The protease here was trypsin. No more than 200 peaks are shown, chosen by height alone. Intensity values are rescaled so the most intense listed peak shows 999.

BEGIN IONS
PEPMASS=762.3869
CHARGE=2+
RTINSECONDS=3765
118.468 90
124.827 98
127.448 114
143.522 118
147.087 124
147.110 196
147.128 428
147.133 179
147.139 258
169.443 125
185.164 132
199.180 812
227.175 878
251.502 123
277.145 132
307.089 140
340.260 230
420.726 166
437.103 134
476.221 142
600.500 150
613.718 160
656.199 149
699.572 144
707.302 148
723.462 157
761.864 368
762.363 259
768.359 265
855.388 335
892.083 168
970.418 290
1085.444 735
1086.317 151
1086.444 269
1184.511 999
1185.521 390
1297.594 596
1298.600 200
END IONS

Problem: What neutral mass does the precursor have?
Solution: Neutral mass = 2 × (m/z − 1.00728) = 1522.759 Da.

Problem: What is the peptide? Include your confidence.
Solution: ILIVDDSPTEMYK
Confidence: very high

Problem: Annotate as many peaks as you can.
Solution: 768.36 = y(6), 855.39 = y(7), 970.42 = y(8), 1085.44 = y(9), 1184.51 = y(10), 1297.59 = y(11), 227.18 = b(2), 340.26 = b(3), 199.18 = a(2), 1086.44 = y(9)+i, 1185.52 = y(10)+i, 1298.60 = y(11)+i

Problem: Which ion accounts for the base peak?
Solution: For m/z 1184.511, the assignment is y(10): the last 10 residues (VDDSPTEMYK), charge 1+.

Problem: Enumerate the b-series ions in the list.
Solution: b2 and b3.

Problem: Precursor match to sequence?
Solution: Referenced to the computed m/z of 762.3867, the error is +0.2 ppm.

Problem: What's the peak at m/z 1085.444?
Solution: m/z 1085.444 represents y(9), namely the last 9 residues (DDSPTEMYK), charge 1+.